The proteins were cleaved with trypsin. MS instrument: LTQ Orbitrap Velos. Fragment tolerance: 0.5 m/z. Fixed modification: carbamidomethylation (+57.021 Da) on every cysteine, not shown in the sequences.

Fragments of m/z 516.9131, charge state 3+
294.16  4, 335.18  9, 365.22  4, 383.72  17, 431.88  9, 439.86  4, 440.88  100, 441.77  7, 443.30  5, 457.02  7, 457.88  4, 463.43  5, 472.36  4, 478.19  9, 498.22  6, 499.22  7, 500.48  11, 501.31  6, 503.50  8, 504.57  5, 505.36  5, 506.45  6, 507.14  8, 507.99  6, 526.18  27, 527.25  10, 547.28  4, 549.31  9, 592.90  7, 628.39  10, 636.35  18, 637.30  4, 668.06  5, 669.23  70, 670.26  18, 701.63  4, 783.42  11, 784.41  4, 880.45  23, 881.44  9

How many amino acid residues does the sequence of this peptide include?
Residues: 14.

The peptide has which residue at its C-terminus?
Lysine, symbol K.

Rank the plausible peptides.
HASDEEPFSALAFK (0.99)

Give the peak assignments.
y8++ 440.88 | b6+ 669.23 | y8+ 880.45 | b6+ isotope 670.26 | y6+ 636.35 | b9++ 500.48 | y7+ 783.42 | b12++ 628.39 | b6++ 335.18 | y8+ isotope 881.44 | y8-H2O++ 431.88 | y4+ 478.19 | y5+ 549.31 | b11++ 592.90 | y9++ 505.36 | y6+ isotope 637.30 | y2+ 294.16 | y3+ 365.22 | y7+ isotope 784.41

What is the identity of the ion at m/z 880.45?
The signal at m/z 880.45 is annotated y8+: the last 8 residues (PFSALAFK), charge 1+.

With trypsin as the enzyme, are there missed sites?
Missed sites: 0.